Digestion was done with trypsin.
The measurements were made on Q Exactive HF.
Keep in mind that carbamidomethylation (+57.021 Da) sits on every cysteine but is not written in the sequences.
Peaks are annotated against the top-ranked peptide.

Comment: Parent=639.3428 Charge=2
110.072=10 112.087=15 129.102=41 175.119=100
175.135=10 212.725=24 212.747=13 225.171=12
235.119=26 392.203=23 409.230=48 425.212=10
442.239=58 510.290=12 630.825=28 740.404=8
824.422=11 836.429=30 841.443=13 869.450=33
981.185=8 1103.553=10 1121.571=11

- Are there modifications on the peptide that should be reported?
  No reportable modification.

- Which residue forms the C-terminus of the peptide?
  That is arginine (R).

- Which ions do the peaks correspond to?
  m/z 175.119: y1
m/z 409.230: y3
m/z 836.429: y7
m/z 1121.571: y10
m/z 442.239: b4
m/z 740.404: b7
m/z 869.450: b8
m/z 1103.553: b10
m/z 392.203: y3-NH3
m/z 425.212: b4-NH3
m/z 630.825: p-NH3²⁺
m/z 235.119: int PH
m/z 110.072: H immonium
m/z 112.087: R-NH3 immonium

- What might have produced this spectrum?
  RLGDQAVEPHR
Estimated confidence: 90%

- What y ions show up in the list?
  y1, y3, y7 and y10.

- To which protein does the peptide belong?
  Energy-dependent translational throttle protein EttA (ettA, A0A1I7NWI9, Hyphomicrobium facile), residues 534 to 544.

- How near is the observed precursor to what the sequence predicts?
  The calculated m/z equals 639.3391; accordingly, the error equals +5.8 ppm.